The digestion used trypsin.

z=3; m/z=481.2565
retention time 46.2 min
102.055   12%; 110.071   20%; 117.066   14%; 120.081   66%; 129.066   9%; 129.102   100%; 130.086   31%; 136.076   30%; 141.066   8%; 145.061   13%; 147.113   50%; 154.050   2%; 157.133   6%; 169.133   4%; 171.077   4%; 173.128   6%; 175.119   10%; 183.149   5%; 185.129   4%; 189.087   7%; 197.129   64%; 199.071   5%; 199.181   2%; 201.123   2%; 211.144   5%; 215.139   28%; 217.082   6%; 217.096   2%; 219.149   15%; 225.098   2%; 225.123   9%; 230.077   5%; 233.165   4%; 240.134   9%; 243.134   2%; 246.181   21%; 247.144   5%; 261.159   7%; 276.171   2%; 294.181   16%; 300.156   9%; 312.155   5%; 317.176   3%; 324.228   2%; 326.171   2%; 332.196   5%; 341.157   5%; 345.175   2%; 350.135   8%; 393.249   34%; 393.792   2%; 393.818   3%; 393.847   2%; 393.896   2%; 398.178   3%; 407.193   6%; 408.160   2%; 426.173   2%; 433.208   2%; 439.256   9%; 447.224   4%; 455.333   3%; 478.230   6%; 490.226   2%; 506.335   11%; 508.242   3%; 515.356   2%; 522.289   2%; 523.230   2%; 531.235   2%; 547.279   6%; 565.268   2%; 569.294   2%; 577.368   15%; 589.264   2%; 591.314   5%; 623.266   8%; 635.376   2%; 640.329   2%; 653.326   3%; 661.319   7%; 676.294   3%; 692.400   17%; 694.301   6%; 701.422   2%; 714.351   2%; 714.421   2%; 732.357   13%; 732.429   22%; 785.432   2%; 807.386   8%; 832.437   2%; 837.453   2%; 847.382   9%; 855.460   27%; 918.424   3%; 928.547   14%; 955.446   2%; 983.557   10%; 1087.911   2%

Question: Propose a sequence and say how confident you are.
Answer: ELSEKYDAIFVK, 99%

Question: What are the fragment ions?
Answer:
147.11: y1
246.18: y2
393.25: y3
197.13: y3(2+)
506.34: y4
577.37: y5
692.40: y6
855.46: y7
983.56: y8
243.13: b2
129.10: y1-18
130.09: y1-17
837.45: y7-18
591.31: y10-18(2+)
225.12: b2-18
312.16: b3-18
569.29: b5-18
732.36: b6-18
847.38: b7-18
918.42: b8-18
102.06: a1
215.14: a2
157.13: int. AI-28
173.13: int. LS-28
185.13: int. AI
189.09: int. SE-28
199.07: int. SE-18
201.12: int. LS
217.08: int. SE
219.15: int. FV-28
233.17: int. IF-28
247.14: int. FV
261.16: int. IF
300.16: int. DAI
332.20: int. AIF
345.18: int. SEK
350.14: int. YDA
407.19: int. KYD
447.22: int. DAIF
478.23: int. KYDA
508.24: int. SEKY
120.08: imm(F)
136.08: imm(Y)